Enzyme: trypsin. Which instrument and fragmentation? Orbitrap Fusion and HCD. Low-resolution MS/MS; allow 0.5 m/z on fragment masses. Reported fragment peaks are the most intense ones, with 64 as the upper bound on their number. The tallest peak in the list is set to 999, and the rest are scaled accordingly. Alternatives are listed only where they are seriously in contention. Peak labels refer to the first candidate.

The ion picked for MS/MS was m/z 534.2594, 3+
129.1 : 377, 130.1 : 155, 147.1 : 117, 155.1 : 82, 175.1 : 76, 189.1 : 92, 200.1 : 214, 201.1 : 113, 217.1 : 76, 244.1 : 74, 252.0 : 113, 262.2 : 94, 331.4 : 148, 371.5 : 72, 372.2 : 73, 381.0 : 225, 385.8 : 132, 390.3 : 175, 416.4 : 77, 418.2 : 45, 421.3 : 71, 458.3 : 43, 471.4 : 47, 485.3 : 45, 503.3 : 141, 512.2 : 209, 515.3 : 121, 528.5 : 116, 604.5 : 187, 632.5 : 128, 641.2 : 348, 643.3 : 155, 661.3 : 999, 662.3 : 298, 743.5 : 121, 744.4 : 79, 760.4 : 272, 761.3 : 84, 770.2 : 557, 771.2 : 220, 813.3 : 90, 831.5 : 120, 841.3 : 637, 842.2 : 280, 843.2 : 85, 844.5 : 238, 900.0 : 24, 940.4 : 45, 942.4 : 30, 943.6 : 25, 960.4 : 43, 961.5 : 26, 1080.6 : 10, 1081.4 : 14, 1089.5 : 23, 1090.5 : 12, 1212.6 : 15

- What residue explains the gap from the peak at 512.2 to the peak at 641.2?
  Measured gap 129.0 versus residue mass 129.0: a match to glutamate (E).

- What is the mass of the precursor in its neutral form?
  1599.756 Da = 3 × (m/z − 1.00728).

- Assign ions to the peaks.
  147.1 [y1 +K] | 262.2 [y2 +D] | 390.3 [y3 +K] | 503.3 [y4 +I] | 604.5 [y5 +T] | 661.3 [y6 +G] | 331.4 [y6^2] | 760.4 [y7 +V] | 381.0 [y7^2] | 831.5 [y8 +A] | 416.4 [y8^2] | 960.4 [y9 +E] | 1089.5 [y10 +E] | 252.0 [b2 +HN] | 512.2 [b4 +EM] | 641.2 [b5 +E] | 770.2 [b6 +E] | 385.8 [b6^2] | 841.3 [b7 +A] | 421.3 [b7^2] | 940.4 [b8 +V] | 129.1 [y1-18] | 244.1 [y2-18] | 485.3 [y4-18] | 643.3 [y6-18] | 942.4 [y9-18] | 1081.4 [b10-17] | 528.5 [precursor-18^3] | 662.3 [y6 iso1] | 761.3 [y7 iso1] | 771.2 [b6 iso1] | 842.2 [b7 iso1] | 961.5 [y9 iso1] | 1090.5 [y10 iso1]

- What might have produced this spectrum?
  HNEMEEAVGTIKDK
Probability: 99%

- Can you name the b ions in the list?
  b2, b4, b5, b6, b7 and b8.

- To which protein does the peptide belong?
  Serine/threonine-protein kinase MRCK beta (CDC42BPB, Q9Y5S2), residues 748 to 761.

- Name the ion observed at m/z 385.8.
  The peak at m/z 385.8 belongs to b6^2, i.e. the first 6 residues (HNEMEE), charge 2+.